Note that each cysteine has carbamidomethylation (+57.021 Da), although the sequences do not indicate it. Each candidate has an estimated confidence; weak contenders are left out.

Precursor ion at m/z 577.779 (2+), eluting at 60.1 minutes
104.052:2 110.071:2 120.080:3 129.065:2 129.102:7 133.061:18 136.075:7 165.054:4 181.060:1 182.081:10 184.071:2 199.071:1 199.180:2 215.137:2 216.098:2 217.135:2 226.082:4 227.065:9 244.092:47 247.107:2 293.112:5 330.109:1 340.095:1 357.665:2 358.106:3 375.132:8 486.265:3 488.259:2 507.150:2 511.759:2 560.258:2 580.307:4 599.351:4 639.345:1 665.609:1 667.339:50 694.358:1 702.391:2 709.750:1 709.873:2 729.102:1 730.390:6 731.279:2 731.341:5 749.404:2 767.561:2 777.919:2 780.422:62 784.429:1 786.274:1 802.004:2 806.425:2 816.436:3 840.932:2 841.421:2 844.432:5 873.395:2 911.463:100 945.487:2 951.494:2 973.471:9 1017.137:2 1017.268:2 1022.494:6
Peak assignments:
mz,ion
182.081,y1
580.307,y4
667.339,y5
780.422,y6
911.463,y7
244.092,b2
375.132,b3
731.341,b6
844.432,b7
973.471,b8
293.112,y2-H2O
1022.494,y8-NH3
226.082,b2-H2O
227.065,b2-NH3
358.106,b3-NH3
357.665,b6-NH3²⁺
216.098,a2
816.436,a7
486.265,SRIE internal
104.052,immonium M
136.075,immonium Y
Peptide candidates:
#1 DQMISRIEY, 0.99
Intensity explained: 77% | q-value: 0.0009

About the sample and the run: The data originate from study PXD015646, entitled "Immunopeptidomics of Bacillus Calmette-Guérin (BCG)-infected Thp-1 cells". Experimental condition: organism: Homo sapiens infected with Mycobacterium bovis BCG; strain: THP-1; material: macrophage-like cells (PMA-differentiated); treatment: infection with BCG-GFP; extract: HLA class I-bound peptides (W6/32 immunoprecipitation); fraction: pooled odd HPLC fractions. Enzyme field: none; sample not digested. The mass spectrometer was Orbitrap Fusion Lumos.